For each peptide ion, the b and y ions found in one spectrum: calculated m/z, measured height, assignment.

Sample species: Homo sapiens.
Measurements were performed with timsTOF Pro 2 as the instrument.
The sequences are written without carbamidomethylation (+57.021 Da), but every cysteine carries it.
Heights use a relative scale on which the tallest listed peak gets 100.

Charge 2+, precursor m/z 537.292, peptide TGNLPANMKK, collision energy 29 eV
273.119, 25 <b3>
386.203, 8 <b4>
406.248, 11 <y3>
520.291, 11 <y4>
591.328, 10 <y5>
688.381, 100 <y6>
799.377, 6 <b8>
801.465, 28 <y7>
915.508, 9 <y8>
927.472, 5 <b9>
972.530, 8 <y9>

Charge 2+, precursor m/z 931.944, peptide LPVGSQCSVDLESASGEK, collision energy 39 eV
310.213, 47 <b3>
491.246, 76 <y5>
578.278, 98 <y6>
582.325, 63 <b6>
742.355, 81 <b7>
820.405, 76 <y8>
928.456, 71 <b9>
935.432, 79 <y9>
1034.500, 100 <y10>
1043.483, 16 <b10>
1121.532, 18 <y11>
1156.567, 19 <b11>
1281.563, 37 <y12>
1553.675, 34 <y15>

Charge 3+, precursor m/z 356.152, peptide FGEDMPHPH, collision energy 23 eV
244.124, 73 <y4^2>
253.130, 45 <y2>
390.188, 44 <y3>
449.167, 52 <b4>
460.190, 65 <y8^2>
487.241, 100 <y4>
580.207, 77 <b5>
618.282, 60 <y5>
733.309, 90 <y6>

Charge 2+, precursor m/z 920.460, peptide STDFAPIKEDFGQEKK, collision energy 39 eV
522.219, 100 <b5>
589.330, 66 <y5>
619.272, 29 <b6>
732.356, 25 <b7>
736.399, 43 <y6>
851.426, 43 <y7>
980.468, 10 <y8>
989.494, 65 <b9>
1221.647, 36 <y10>
1318.700, 69 <y11>
1389.737, 35 <y12>

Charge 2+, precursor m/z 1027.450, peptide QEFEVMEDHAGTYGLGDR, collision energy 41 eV
258.108, 68 <b2>
517.273, 100 <y5>
534.219, 72 <b4>
838.405, 62 <y8>
893.371, 29 <b7>
909.442, 47 <y9>
1008.398, 28 <b8>
1046.501, 28 <y10>
1161.528, 31 <y11>
1216.494, 36 <b10>
1649.722, 28 <y15>

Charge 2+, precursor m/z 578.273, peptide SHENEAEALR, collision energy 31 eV
225.098, 51 <b2>
354.141, 98 <b3>
359.240, 94 <y3>
468.184, 75 <b4>
488.283, 88 <y4>
559.320, 48 <y5>
597.226, 48 <b5>
688.362, 77 <y6>
797.306, 65 <b7>
802.405, 76 <y7>
868.343, 21 <b8>
931.448, 100 <y8>

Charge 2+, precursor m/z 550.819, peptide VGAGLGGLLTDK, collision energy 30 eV
285.156, 55 <b4>
363.187, 69 <y3>
476.271, 34 <y4>
646.377, 34 <y6>
703.398, 100 <y7>
816.483, 35 <y8>
873.504, 87 <y9>
944.541, 22 <y10>
1001.563, 83 <y11>

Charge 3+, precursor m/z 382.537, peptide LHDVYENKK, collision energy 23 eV
251.150, 75 <b2>
275.208, 49 <y2>
341.182, 39 <y5^2>
366.177, 80 <b3>
389.251, 72 <y3>
448.230, 33 <y7^2>
465.246, 100 <b4>
516.759, 73 <y8^2>
518.293, 59 <y4>
628.309, 32 <b5>
681.357, 31 <y5>
757.352, 32 <b6>
780.425, 41 <y6>
895.452, 7 <y7>

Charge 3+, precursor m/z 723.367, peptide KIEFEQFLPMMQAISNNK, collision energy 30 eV
462.231, 81 <y4>
518.297, 73 <b4>
567.276, 100 <y10^2>
575.315, 69 <y5>
632.326, 86 <b10^2>
646.352, 70 <y6>
647.340, 54 <b5>
697.352, 77 <y12^2>
697.846, 88 <b11^2>
761.875, 72 <b12^2>
774.410, 67 <y7>
775.398, 68 <b6>
897.452, 73 <b15^2>
905.451, 54 <y8>
922.467, 72 <b7>
1011.495, 96 <b17^2>
1035.551, 73 <b8>
1036.491, 60 <y9>
1133.544, 68 <y10>